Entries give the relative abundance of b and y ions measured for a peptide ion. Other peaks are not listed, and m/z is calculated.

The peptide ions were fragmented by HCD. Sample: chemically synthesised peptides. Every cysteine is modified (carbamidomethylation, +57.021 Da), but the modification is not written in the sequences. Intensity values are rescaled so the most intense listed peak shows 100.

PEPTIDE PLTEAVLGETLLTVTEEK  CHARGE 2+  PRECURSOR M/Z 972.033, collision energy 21
147.113 4 y1+
211.144 7 b2+
276.155 9 y2+
312.192 9 b3+
405.198 12 y3+
441.234 14 b4+
506.246 37 y4+
512.271 34 b5+
605.314 14 y5+
611.340 76 b6+
706.362 31 y6+
724.424 65 b7+
781.445 15 b8+
819.446 20 y7+
866.964 5 y16++
910.488 18 b9+
932.530 12 y8+
1011.536 11 b10+
1033.578 20 y9+
1124.620 9 b11+
1162.620 18 y10+
1219.642 100 y11+
1237.704 14 b12+
1332.726 53 y12+
1338.751 4 b13+
1431.794 18 y13+
1502.831 9 y14+

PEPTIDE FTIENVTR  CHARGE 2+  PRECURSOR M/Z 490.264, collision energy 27
175.119 4 y1+
249.123 34 b2+
276.167 8 y2+
362.207 1 b3+
366.206 10 y6++
375.235 5 y3+
416.730 4 y7++
489.278 30 y4+
491.250 1 b4+
618.321 71 y5+
704.361 1 b6+
731.405 100 y6+
832.452 30 y7+

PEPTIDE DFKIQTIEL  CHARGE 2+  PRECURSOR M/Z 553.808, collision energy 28
132.102 94 y1+
261.145 57 y2+
263.103 21 b2+
316.674 3 b5++
367.198 23 b6++
374.229 4 y3+
391.198 12 b3+
423.740 4 b7++
475.276 6 y4+
488.261 5 b8++
504.282 32 b4+
632.340 38 b5+
733.388 100 b6+
844.514 23 y7+
846.472 65 b7+
975.515 37 b8+

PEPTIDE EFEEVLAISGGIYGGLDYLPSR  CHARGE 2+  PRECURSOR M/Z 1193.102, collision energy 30
175.119 14 y1+
277.118 18 b2+
359.204 76 y3+
406.161 14 b3+
472.288 17 y4+
634.272 18 b5+
635.351 56 y5+
747.356 14 b6+
818.393 24 b7+
1140.568 19 y10+
1367.695 56 y13+
1454.727 100 y14+
1567.812 30 y15+
1638.849 21 y16+

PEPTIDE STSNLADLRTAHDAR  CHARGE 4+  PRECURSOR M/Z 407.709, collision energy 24
175.119 3 y1+
189.087 33 b2+
246.156 46 y2+
249.625 5 y4++
313.842 91 y8+++
352.184 4 y9+++
361.183 11 y3+
375.863 14 y10+++
413.558 18 y11+++
413.718 3 y7++
451.573 7 y12+++
470.260 55 y8++
480.583 27 y13+++
485.239 3 b14+++
498.242 6 y4+
503.246 6 b5+
514.266 3 y14+++
527.773 54 y9++
563.292 100 y10++
569.279 1 y5+
619.834 73 y11++
670.327 2 y6+
676.855 22 y12++
720.371 3 y13++

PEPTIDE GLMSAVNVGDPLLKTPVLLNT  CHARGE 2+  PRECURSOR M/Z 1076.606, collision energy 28
171.113 72 b2+
234.108 67 y2+
302.153 24 b3+
347.193 12 y3+
389.185 36 b4+
460.222 56 b5+
559.291 46 b6+
673.334 40 b7+
757.445 29 y7+
772.402 59 b8+
829.424 21 b9+
885.540 32 y8+
926.033 15 y18++
944.451 17 b10+
1208.761 100 y11+
1380.810 51 y13+
1479.878 36 y14+
1496.814 36 b15+
1593.921 37 y15+
1692.935 18 b17+
1692.990 18 y16+

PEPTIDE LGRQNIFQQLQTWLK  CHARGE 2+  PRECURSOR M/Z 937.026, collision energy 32
147.113 69 y1+
260.197 83 y2+
327.214 15 b3+
446.276 79 y3+
479.267 17 b8++
543.296 69 b9++
547.324 60 y4+
569.315 15 b5+
599.838 52 b10++
663.867 29 b11++
675.382 23 y5+
682.399 56 b6+
714.391 75 b12++
788.466 21 y6+
807.431 8 b13++
829.468 54 b7+
863.973 12 b14++
880.484 20 y14++
916.525 17 y7+
957.526 80 b8+
1044.584 17 y8+
1085.585 84 b9+
1191.652 31 y9+
1198.669 86 b10+
1326.728 86 b11+
1427.775 100 b12+
1613.855 47 b13+
1726.939 26 b14+

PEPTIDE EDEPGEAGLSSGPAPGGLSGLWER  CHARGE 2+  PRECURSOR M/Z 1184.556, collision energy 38
175.119 37 y1+
304.162 12 y2+
374.119 6 b3+
490.241 17 y3+
657.236 5 b6+
660.346 18 y5+
728.273 7 b7+
747.378 22 y6+
785.295 8 b8+
917.484 8 y8+
974.505 9 y9+
1071.558 100 y10+
1142.595 12 y11+
1239.648 38 y12+
1296.670 37 y13+
1383.702 36 y14+
1470.734 44 y15+
1583.818 7 y16+
1640.839 23 y17+
1711.876 7 y18+

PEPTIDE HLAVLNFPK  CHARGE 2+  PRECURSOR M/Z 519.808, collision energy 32
147.113 8 y1+
244.166 75 y2+
251.150 100 b2+
267.674 1 b5++
322.187 12 b3+
324.695 1 b6++
391.234 18 y3+
421.256 15 b4+
505.277 9 y4+
534.340 8 b5+
618.361 12 y5+
648.383 22 b6+
717.429 13 y6+
788.466 89 y7+
795.451 19 b7+
892.504 1 b8+
901.551 32 y8+